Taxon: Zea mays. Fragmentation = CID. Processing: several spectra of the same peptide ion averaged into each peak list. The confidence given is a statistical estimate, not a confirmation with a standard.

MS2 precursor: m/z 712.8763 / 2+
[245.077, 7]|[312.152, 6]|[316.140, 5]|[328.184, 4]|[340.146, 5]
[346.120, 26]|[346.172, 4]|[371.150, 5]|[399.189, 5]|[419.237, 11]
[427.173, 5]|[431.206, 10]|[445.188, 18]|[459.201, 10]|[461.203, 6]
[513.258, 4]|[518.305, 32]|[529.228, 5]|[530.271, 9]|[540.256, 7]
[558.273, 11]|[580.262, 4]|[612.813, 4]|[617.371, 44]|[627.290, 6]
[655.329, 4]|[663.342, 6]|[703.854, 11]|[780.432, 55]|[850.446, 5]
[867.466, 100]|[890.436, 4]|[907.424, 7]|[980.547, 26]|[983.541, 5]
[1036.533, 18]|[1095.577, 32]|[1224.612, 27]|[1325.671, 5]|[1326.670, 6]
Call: VTEDLSYVVMLR (99%)
PTMs: none | Elemental formula: C63H105N15O20S | Calculated monoisotopic mass: 1423.7381 Da | Matched intensity: 84% | Bond coverage: 9 of 11 | Stretches of unproven order: M10-R12
Peak labels:
419.24: y_3
518.31: y_4
617.37: y_5
780.43: y_6
867.47: y_7
980.55: y_8
1095.58: y_9
1224.61: y_10
612.81: y_10++
1325.67: y_11
663.34: y_11++
445.19: b_4
558.27: b_5
907.42: b_8
850.45: y_7-NH3
312.15: b_3-H2O
427.17: b_4-H2O
540.26: b_5-H2O
627.29: b_6-H2O
530.27: a_5
703.85: p-H2O++
245.08: int(ED)
346.12: int(TED)
459.20: int(TEDL)
1326.67: y_11 M+1